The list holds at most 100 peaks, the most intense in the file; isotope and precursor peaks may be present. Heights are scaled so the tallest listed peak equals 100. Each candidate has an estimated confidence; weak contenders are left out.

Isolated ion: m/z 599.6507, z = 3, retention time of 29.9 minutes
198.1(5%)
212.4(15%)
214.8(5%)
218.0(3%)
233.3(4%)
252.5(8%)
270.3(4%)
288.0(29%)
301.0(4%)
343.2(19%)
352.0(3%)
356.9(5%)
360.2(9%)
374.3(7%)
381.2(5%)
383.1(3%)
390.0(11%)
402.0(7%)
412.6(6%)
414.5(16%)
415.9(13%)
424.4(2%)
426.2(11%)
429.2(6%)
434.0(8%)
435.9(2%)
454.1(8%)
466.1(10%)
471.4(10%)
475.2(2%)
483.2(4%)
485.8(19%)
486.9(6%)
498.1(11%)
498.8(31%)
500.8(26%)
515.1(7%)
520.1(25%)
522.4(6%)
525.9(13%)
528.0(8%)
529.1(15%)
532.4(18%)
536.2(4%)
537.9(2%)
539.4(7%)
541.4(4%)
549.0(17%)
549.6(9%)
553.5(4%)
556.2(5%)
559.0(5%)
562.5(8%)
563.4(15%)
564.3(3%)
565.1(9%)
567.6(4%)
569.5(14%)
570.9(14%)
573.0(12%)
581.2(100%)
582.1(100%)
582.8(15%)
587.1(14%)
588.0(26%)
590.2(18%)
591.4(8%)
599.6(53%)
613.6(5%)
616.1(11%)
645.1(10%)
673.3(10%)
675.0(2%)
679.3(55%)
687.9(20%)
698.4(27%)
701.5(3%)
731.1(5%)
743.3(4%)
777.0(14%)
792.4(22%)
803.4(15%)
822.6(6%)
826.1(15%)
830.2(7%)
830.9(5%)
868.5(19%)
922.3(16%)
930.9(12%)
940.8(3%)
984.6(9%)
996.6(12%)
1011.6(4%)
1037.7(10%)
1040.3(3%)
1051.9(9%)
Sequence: VDSTKSYSVEEAVALAK
Match confidence: 95%
Modified residues: none; Calculated mass: 1795.9204 Da; Cleavages seen: 6 of 16; Source protein: Large ribosomal subunit protein uL1 (rplA, A0A2T5IJB3); Organism: Trichococcus patagoniensis; Order not shown by the fragments: V1-D2, S3-S8, E11-L15
Identified fragments: 218.0 (y(2)), 701.5 (y(7)), 415.9 (y(8) 2+), 792.4 (y(15) 2+), 868.5 (b(8)), 549.0 (b(10) 2+), 826.1 (b(16) 2+), 581.2 (y(11)-H2O 2+)

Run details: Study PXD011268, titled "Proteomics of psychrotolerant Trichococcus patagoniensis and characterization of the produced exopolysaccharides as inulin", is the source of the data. The sample was taken from Trichococcus patagoniensis. Conditions of this sample: strain: DSM 18806T; material: cells; treatment: growth at 30 °C; extract: French press lysate, in-gel tryptic digest; fraction: gel slice c. Protease used: trypsin. The spectra come from LTQ Orbitrap, and fragmentation was by CID. The fragment scans are low resolution (about ±0.5 m/z).